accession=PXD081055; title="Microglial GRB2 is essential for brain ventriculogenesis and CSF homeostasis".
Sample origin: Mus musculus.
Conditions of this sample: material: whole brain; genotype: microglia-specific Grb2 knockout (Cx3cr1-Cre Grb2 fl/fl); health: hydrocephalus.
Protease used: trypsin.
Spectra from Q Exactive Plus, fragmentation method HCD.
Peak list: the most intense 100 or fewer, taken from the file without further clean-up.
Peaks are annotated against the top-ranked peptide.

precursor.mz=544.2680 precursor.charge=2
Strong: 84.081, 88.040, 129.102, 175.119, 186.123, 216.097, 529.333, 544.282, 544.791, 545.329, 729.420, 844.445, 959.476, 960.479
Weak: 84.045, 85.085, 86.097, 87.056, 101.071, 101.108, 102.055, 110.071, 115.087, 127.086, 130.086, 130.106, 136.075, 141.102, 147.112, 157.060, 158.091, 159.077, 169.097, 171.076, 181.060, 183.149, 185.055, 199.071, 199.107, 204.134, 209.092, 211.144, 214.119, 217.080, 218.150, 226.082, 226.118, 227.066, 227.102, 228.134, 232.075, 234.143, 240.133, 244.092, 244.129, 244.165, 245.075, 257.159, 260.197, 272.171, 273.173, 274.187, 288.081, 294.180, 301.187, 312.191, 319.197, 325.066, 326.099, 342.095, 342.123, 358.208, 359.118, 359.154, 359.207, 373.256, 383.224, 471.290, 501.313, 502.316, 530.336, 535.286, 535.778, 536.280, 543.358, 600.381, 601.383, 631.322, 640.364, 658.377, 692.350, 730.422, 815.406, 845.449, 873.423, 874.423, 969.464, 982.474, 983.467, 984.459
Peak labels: 84.045: imm. E-H2O; 84.081: imm. K-NH3; 85.085: imm. K-NH3 isotope; 86.097: imm. L/I; 87.056: a1; 88.040: imm. D; 101.108: imm. K; 102.055: imm. E; 129.102: y1-H2O; 130.086: y1-NH3; 130.106: y1-H2O isotope; 147.112: y1; 216.097: a2; 218.150: y2; 226.082: b2-H2O; 227.066: b2-NH3; 244.092: b2; 294.180: int PIT-H2O; 301.187: y3-H2O; 312.191: int PIT; 319.197: y3; 342.095: b3-NH3; 359.118: b3; 529.333: y5; 530.336: y5 isotope; 640.364: y6-H2O; 658.377: y6; 729.420: y7; 730.422: y7 isotope; 844.445: y8; 845.449: y8 isotope
Candidate sequences:
  NEDAEPITAK (almost certain, 99%)
Mods: none | Chemical formula: C45H74N12O19 | Theoretical neutral mass: 1086.5193 Da | Precursor error: +2.0 ppm | Share of listed intensity explained: 48% | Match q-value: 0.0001 | Protein: Protein enabled homolog (Enah, Q03173) | Order not fixed by the main ion series: N1-E2, P6-I7
Probably co-isolated: KDDEVQVVR [z=2] - 175.119: y1; 244.129: b2; 274.187: y2; 359.154: b3; 373.256: y3; 501.313: y4; 600.381: y5; 959.476: y8